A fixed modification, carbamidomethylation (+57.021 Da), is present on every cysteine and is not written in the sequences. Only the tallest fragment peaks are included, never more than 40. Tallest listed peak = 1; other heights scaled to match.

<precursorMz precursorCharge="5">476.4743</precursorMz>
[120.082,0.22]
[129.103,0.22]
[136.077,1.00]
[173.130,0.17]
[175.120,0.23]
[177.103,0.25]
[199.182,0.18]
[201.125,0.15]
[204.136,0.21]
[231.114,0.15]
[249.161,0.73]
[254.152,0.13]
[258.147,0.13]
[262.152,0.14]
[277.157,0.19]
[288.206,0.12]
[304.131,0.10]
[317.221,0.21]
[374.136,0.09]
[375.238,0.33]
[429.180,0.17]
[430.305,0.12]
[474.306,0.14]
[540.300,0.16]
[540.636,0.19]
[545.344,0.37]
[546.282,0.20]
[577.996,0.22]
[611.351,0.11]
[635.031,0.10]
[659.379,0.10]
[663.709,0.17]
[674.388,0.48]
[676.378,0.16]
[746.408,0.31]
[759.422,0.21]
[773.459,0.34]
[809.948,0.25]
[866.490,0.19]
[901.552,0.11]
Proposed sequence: YLLSAVLTGHRHEKVEAVLSR - confident
Formula: C106H176N32O30
Theoretical neutral mass: 2377.3230 Da
Share of listed intensity explained: 65%
Bonds covered: 13 of 20
Residues whose order the peaks leave open: Y1-L2, S4-V6, G9-E13
Ions assigned: y(1) (175.120), y(2) (262.152), y(3) (375.238), y(4) (474.306), y(5) (545.344), y(6) (674.388), y(7) (773.459), y(8) (901.552), y(13)++ (759.422), y(14)++ (809.948), y(14)+++ (540.300), y(15)++ (866.490), y(15)+++ (577.996), y(18)+++ (663.709), b(2) (277.157), a(2) (249.161), internal LS-CO (173.130), internal LS (201.125), internal EK (258.147), Imm-Y (136.077), y(14)+++ M+1 (540.636)

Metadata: Organism: Homo sapiens. Proteins were subjected to digestion with trypsin. Fragmented by HCD.